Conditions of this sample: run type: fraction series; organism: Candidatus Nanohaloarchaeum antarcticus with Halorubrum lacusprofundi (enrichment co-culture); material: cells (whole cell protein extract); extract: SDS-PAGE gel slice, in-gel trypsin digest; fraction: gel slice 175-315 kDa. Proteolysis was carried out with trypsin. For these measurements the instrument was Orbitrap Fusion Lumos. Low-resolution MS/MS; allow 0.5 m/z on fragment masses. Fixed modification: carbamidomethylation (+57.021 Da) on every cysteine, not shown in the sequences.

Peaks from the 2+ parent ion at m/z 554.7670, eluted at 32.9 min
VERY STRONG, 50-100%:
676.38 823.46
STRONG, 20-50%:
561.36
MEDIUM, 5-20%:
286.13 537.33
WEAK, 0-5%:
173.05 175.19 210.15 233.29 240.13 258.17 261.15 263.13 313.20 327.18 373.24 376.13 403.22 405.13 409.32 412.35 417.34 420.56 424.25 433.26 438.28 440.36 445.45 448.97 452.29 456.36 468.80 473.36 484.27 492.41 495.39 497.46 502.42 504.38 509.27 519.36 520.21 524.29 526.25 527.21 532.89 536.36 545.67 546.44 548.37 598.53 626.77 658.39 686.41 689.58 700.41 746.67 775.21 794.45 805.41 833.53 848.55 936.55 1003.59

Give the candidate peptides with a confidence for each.
DGLFDGSLER (prob. 99%)

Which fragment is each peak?
173.05 is b2, 175.19 is y1, 258.17 is a3, 286.13 is b3, 412.35 is y7++, 417.34 is y3, 504.38 is y4, 561.36 is y5, 658.39 is y6-H2O, 676.38 is y6, 823.46 is y7, 936.55 is y8

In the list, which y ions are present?
y1, y3, y4, y5, y6, y7 and y8.

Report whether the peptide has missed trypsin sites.
No.